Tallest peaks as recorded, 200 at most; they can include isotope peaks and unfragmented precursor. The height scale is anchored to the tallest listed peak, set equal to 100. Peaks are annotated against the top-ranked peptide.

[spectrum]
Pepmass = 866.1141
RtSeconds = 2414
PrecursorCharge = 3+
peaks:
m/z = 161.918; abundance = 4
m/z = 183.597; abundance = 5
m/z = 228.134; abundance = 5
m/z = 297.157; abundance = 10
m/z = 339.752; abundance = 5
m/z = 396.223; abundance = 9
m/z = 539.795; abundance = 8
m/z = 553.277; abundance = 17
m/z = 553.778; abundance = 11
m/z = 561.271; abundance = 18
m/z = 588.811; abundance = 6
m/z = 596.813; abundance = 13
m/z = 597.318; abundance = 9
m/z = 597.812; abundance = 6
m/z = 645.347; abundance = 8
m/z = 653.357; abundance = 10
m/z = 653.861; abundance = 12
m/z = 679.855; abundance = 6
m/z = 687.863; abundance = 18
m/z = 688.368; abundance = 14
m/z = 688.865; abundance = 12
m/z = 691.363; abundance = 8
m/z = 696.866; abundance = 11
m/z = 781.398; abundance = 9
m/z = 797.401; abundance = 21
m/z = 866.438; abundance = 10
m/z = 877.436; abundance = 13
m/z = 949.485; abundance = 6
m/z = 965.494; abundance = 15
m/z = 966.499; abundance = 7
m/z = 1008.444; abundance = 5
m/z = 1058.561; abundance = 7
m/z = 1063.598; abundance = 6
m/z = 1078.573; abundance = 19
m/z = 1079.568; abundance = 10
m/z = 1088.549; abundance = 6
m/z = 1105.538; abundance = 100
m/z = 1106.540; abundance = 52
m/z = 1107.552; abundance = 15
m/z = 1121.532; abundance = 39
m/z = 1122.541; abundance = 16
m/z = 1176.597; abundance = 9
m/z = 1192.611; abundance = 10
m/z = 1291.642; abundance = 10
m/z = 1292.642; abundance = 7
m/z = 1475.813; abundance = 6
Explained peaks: [(691.363, "y7"), (877.436, "y8 +W"), (1105.538, "y10 +PM"), (553.277, "y10^2"), (1291.642, "y12 +SV"), (797.401, "b8"), (965.494, "b10 +PA"), (1078.573, "b11 +L"), (539.795, "b11^2"), (1192.611, "b12 +N"), (596.813, "b12^2"), (653.357, "b13^2 +L"), (696.866, "b14^2 +S"), (687.863, "b14-18^2"), (228.134, "int. LN"), (396.223, "int. PALN"), (553.778, "y10^2+i"), (597.318, "b12^2+i"), (653.861, "b13^2+i"), (688.368, "b14-18^2+i"), (688.865, "b14-18^2+2i"), (966.499, "b10+i"), (1079.568, "b11+i"), (1106.540, "y10+i"), (1107.552, "y10+2i"), (1292.642, "y12+i")]
Candidate: GIAHTM[+15.9949]VAPALNLSVPMWGLSGTEK
Confidence: good
Mods: oxidation on M6 | Monoisotopic mass: 2595.3189 Da | Explained intensity: 70% | Cleavages seen: 9 of 24 | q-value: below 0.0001 | Protein: Uncharacterized protein (FEAC_24950, A0A0D8FU75) | Position in protein: 138-162

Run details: The biological material was derived from Ferrimicrobium acidiphilum DSM 19497. Experimental condition: strain: DSM 19497; material: cells. The digesting enzyme was trypsin. Which instrument and fragmentation? Orbitrap Fusion and HCD.